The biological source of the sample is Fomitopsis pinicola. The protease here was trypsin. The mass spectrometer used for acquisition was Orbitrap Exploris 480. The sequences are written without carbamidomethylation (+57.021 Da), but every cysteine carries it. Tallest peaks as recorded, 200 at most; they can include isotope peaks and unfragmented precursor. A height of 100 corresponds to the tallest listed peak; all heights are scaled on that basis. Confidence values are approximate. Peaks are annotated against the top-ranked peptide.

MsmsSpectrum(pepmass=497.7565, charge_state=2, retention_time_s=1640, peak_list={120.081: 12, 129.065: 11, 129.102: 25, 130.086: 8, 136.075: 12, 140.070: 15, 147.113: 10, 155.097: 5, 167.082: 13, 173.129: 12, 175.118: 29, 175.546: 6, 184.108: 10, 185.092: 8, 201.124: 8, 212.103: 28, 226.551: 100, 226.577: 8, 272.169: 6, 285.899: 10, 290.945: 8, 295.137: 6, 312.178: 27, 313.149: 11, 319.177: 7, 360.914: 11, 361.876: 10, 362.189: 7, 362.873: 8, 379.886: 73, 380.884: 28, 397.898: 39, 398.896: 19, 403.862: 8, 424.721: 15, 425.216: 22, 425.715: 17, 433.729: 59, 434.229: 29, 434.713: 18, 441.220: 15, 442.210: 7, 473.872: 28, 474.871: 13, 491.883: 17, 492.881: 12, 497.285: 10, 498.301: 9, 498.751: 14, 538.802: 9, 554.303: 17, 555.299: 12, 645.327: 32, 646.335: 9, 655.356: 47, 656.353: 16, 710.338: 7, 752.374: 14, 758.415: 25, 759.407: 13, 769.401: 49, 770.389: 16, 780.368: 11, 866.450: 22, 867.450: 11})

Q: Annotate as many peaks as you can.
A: 433.73 y7++ | 769.40 y6 | 655.36 y5 | 175.12 y1 | 434.23 y7++ M+1 | 312.18 y2 | 425.22 y7-NH3++ | 866.45 y7 | 425.72 y7-NH3++ M+1 | 554.30 b6 | 424.72 y7-H2O++ | 441.22 y3 | 752.37 y6-NH3 | 129.07 b2 | 313.15 internal-PNT | 867.45 y7 M+1 | 319.18 y5-H2O++

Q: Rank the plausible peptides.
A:
- GAPNTLEHR (confidence 99%)

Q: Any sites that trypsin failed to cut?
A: There are none.